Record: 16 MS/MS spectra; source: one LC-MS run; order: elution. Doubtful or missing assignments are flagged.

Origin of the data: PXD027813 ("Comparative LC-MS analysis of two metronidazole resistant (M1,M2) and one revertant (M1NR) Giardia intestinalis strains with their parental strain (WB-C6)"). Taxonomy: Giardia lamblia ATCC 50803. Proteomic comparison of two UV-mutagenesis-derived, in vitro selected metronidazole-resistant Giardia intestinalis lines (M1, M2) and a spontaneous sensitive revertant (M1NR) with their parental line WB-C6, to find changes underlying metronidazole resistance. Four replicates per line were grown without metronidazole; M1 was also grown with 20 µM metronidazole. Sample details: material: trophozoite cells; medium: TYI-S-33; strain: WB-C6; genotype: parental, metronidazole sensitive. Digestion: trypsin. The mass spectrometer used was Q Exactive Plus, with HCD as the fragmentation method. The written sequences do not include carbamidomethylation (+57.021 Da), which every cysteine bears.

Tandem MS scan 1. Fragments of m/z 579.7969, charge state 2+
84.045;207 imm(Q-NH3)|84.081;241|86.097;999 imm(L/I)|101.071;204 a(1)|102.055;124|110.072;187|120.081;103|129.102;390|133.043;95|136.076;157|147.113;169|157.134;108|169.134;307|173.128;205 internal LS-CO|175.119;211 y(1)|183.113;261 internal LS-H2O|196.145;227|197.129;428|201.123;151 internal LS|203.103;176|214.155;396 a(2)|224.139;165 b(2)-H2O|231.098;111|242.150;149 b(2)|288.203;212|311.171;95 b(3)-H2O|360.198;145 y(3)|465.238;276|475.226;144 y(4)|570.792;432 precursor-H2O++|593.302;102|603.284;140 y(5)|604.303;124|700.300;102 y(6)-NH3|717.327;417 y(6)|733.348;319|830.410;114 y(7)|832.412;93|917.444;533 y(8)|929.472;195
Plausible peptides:
#1 QLSINQN[+0.9840]ANR (0.95)

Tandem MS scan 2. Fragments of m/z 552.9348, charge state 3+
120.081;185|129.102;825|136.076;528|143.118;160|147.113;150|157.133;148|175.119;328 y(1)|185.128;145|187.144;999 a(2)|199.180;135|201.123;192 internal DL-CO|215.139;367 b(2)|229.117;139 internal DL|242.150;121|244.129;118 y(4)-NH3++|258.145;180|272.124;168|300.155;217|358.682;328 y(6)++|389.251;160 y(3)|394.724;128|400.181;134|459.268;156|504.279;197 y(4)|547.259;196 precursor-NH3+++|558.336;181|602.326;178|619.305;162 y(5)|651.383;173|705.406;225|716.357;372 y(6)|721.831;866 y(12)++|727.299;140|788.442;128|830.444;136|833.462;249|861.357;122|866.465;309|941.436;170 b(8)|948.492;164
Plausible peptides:
#1 TLTQTMDKPDDLTR + a sodium ion in place of a proton (+21.982 Da) (site open) (0.40)

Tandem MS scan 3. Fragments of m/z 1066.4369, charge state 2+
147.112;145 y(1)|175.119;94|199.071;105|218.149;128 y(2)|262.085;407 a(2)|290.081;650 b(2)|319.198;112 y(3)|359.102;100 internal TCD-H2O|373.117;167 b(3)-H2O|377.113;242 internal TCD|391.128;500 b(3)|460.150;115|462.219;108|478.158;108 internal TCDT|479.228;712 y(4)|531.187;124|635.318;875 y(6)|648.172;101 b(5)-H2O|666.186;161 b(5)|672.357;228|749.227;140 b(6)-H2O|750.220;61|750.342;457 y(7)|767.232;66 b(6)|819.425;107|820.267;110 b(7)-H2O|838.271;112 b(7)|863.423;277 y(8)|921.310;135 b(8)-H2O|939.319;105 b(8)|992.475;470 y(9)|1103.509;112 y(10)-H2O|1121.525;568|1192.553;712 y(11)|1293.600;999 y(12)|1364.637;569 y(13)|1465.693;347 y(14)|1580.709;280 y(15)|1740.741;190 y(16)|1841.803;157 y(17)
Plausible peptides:
#1 CETCDTATAEEIDGVCTAK via the M+1 peak (0.99)

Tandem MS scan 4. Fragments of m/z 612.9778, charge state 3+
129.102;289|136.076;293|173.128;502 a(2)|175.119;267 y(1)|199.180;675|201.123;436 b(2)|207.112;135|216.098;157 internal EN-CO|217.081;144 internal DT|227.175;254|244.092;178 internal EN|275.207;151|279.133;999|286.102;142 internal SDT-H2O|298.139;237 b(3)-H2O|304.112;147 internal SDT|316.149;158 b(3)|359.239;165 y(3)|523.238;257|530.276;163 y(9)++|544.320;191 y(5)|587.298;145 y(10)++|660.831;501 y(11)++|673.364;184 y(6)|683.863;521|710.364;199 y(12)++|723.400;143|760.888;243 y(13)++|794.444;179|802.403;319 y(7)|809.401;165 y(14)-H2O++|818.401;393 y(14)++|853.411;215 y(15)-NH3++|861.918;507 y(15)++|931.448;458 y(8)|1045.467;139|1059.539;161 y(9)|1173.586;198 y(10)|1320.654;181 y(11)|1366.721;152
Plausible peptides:
#1 LSDTVFNKEEENAALR via the M+1 peak (0.99)

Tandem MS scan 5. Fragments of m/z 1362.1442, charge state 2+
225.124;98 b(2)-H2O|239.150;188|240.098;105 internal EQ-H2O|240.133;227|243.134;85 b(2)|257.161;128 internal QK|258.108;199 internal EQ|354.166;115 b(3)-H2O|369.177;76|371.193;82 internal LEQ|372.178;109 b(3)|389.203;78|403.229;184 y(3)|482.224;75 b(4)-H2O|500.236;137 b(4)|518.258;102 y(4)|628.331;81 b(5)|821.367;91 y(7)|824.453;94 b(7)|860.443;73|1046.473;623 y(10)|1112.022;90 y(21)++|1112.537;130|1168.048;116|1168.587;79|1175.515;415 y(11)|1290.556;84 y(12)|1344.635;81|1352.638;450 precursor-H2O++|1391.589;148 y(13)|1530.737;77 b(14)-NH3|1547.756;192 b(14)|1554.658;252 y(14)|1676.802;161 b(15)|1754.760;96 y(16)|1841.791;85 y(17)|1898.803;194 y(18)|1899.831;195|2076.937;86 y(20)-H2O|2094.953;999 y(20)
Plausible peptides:
#1 ELEQKPVGSTVYTDEPGASSEDLDR via the M+1 peak (0.99)

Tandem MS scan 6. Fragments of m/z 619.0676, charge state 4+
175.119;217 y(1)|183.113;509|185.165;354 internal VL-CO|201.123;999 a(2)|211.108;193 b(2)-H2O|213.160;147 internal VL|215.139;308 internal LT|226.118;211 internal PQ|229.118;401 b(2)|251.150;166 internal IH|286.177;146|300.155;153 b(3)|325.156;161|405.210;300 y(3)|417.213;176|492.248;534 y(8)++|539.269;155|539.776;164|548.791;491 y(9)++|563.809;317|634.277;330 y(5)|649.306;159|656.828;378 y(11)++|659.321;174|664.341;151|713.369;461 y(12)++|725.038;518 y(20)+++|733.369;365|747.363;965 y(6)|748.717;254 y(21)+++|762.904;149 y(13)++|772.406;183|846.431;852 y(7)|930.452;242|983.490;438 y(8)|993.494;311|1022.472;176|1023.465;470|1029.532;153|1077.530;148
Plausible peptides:
#1 EVAPQGHGTAVLTDIHVINDTER via the M+1 peak (0.99)

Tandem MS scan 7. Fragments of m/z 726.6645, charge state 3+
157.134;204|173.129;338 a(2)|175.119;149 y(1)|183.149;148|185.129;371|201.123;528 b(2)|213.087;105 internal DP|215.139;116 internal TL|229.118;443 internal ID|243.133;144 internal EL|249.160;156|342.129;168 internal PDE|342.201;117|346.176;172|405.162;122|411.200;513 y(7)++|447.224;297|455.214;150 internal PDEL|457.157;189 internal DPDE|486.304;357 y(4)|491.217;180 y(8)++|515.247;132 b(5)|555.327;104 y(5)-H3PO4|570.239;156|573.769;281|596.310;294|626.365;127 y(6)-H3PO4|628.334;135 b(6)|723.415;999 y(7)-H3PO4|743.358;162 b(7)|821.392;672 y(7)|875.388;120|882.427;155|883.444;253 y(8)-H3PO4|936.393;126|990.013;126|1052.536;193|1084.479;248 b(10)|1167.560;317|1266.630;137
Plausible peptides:
#1 ISEQGIDPDELCPAS[+79.9663]PTLR (0.98)

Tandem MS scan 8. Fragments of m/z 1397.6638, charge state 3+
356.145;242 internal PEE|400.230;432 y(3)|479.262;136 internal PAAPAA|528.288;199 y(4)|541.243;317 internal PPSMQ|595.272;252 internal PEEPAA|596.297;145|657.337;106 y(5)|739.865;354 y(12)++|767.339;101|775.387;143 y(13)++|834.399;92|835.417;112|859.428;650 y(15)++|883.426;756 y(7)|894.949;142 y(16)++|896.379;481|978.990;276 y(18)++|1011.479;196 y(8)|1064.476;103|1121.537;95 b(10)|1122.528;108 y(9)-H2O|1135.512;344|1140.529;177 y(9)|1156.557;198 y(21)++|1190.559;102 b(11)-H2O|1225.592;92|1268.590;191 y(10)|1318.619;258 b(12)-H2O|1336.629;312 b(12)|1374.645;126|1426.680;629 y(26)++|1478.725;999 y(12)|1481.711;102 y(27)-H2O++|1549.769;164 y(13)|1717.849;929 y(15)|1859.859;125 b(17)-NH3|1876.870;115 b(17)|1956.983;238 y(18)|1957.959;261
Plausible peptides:
#1 YLLGLSEESESQPPSMQPEEPAAPAAPIQEQPEEQPQR via the M+3 peak (0.90)

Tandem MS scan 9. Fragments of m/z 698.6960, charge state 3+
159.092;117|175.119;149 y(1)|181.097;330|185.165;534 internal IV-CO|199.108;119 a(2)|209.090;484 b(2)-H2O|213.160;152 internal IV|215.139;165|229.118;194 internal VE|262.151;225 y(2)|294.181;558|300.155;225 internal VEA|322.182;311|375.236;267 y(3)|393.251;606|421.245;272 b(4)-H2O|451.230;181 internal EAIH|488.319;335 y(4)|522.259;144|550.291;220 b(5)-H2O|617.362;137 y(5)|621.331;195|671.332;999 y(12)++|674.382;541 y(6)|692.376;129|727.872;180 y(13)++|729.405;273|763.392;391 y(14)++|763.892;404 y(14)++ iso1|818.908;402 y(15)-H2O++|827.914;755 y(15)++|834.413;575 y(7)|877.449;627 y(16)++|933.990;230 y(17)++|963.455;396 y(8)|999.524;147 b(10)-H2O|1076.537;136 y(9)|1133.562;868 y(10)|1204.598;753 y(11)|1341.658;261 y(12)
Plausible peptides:
#1 EPIVEAIHAGLECGEIISR via the M+1 peak (0.80)
#2 EPLVEAIHAGLECGEIISR via the M+1 peak (0.15)
Mass alone cannot separate the I and L versions.

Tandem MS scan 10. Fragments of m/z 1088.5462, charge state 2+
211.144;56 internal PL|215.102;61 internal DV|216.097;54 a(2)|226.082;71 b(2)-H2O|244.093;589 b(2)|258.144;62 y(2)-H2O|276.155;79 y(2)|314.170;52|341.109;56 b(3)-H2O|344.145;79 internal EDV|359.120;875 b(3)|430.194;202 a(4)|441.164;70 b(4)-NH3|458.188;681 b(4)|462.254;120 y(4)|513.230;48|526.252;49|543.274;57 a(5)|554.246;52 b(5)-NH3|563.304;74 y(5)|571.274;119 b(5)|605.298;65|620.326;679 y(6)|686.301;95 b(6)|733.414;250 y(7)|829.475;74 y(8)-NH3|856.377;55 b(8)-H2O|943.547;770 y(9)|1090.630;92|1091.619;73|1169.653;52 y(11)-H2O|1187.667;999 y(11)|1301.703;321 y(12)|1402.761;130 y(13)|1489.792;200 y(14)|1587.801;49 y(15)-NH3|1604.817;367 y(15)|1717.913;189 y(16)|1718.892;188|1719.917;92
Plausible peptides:
#1 NEDVIDSTNPFPLIGTSVEK via the M+1 peak (0.99)

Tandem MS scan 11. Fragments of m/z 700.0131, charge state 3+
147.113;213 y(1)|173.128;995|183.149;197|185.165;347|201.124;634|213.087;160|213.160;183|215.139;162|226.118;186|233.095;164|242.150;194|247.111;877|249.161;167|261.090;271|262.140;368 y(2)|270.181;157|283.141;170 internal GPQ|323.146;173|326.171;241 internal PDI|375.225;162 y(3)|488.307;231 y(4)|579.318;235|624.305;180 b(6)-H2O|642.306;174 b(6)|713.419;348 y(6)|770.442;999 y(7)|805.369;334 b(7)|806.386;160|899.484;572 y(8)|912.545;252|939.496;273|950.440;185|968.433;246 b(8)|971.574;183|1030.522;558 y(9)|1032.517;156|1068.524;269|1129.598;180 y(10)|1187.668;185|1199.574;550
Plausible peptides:
#1 TSQPDIYYVMEGPQLLDK via the M+1 peak (0.99)

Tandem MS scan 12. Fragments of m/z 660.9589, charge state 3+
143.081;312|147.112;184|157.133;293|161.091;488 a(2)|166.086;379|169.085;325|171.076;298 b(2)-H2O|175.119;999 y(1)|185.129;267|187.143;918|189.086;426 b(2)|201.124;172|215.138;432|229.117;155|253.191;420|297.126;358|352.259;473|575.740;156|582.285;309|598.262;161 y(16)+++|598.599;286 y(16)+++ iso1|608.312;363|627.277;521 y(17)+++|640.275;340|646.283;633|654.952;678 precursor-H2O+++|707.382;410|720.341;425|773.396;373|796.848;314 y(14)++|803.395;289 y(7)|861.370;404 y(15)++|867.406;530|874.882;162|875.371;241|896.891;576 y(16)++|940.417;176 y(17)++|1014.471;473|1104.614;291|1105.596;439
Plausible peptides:
#1 TSAEESFGAFIGNLTNER with a calcium ion in place of two protons (+37.947 Da) (unlocalised) (0.40)

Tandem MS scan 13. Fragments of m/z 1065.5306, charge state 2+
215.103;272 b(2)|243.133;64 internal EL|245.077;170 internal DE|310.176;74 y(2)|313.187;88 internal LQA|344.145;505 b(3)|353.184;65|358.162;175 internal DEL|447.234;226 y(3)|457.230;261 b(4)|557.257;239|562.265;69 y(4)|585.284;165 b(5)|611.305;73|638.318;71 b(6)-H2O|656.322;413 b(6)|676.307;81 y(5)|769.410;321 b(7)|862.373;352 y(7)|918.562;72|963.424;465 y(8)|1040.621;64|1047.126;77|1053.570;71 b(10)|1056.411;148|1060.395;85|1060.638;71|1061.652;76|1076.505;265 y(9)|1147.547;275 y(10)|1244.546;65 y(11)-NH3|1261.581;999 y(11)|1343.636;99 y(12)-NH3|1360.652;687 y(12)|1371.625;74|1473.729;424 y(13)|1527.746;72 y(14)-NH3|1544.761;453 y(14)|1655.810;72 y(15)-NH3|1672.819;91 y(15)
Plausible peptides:
#1 VDELQALVNALTGENDHYK via the M+1 peak (0.99)

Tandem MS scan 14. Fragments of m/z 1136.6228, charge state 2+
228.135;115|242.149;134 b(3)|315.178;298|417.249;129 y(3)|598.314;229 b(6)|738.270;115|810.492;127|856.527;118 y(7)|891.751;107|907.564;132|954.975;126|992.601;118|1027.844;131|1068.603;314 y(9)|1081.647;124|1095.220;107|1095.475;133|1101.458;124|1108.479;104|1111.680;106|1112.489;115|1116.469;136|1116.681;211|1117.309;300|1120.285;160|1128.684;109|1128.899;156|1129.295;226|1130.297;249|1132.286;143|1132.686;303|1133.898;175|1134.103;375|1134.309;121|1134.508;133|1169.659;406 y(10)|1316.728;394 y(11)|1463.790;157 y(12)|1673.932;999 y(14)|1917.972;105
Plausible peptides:
#1 LGALNEPLFFTPDNVLLLER via the M+1 peak (0.45)
#2 LGALNEPIFFTPDNVLLLER via the M+1 peak (0.45)
Mass alone cannot separate the I and L versions.

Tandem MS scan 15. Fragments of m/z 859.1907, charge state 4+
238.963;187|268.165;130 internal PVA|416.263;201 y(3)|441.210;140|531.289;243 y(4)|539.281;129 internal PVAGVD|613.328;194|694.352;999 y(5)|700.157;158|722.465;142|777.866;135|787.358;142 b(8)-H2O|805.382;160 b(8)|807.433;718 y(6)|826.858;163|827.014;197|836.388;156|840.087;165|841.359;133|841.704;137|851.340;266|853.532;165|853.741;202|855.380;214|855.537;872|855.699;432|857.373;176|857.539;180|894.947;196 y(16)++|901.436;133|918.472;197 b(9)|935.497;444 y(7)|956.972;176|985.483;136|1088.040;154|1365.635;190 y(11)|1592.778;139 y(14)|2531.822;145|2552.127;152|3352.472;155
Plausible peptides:
#1 MTSELATAIIGIQSNLPVAGVDDEAQLYDLQR via the M+2 peak (0.90)

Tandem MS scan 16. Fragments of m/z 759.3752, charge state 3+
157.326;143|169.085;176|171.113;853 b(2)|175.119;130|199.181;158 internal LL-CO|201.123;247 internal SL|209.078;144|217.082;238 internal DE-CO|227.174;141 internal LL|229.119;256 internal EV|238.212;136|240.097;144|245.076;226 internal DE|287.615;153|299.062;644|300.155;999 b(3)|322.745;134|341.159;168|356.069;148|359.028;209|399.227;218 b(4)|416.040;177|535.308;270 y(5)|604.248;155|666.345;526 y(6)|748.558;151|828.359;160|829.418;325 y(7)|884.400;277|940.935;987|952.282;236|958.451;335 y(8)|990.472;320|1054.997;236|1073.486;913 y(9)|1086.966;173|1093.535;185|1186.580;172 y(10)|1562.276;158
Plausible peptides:
#1 GIEVLLM[+15.9949]DEAIDEYMTSSLK via the M+3 peak (0.90)